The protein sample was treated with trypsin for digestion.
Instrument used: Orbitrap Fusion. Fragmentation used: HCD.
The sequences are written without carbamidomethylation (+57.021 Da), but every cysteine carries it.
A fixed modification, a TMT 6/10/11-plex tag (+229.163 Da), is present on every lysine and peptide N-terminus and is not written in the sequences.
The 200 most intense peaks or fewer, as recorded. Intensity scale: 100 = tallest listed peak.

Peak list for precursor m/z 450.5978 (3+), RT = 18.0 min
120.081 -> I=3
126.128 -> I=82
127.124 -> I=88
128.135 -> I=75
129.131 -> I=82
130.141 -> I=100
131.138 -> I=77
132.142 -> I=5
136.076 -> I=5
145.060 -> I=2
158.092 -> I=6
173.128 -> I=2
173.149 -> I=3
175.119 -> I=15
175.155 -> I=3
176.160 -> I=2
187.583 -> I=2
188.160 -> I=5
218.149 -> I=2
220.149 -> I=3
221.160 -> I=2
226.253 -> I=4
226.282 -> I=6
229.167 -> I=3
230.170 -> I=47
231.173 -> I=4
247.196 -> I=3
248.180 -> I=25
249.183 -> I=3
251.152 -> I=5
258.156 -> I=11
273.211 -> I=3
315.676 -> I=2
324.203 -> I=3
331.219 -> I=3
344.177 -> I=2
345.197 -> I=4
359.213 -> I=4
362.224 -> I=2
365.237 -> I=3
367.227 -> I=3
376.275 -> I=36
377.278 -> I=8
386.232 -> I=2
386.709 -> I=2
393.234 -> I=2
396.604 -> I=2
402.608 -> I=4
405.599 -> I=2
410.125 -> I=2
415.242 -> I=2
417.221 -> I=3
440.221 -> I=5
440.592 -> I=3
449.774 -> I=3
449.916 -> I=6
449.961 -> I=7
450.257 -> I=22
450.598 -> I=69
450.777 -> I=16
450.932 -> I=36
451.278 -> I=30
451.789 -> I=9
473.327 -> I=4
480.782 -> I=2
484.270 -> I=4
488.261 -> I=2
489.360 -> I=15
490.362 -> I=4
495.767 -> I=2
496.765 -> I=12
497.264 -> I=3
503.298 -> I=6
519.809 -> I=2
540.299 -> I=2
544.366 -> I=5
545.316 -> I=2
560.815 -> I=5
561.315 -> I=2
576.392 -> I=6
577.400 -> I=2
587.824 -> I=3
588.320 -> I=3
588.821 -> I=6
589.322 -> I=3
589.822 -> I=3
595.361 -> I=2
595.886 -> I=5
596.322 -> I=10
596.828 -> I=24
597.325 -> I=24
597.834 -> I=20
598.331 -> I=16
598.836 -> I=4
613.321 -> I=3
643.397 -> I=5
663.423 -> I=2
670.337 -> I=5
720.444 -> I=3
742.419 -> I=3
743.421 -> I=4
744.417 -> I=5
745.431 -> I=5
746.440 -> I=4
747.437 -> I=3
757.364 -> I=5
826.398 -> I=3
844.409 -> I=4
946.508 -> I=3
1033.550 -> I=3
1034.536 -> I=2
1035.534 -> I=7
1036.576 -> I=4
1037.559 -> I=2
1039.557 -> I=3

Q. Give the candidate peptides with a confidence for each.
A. DREGSSLK
Est. probability: 0.99

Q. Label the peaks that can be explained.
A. 126.128 reporter; 127.124 reporter; 128.135 reporter; 129.131 reporter; 130.141 reporter; 131.138 reporter; 132.142 reporter M+1; 230.170 intact tag; 231.173 intact tag M+1; 251.152 b2++; 315.676 b3++; 345.197 b1; 376.275 y1; 377.278 y1 M+1; 450.598 p+++; 450.932 p+++ M+1; 484.270 b2-NH3; 489.360 y2; 490.362 y2 M+1; 503.298 y7++; 576.392 y3; 577.400 y3 M+1; 663.423 y4; 670.337 b4-NH3; 720.444 y5; 757.364 b5-NH3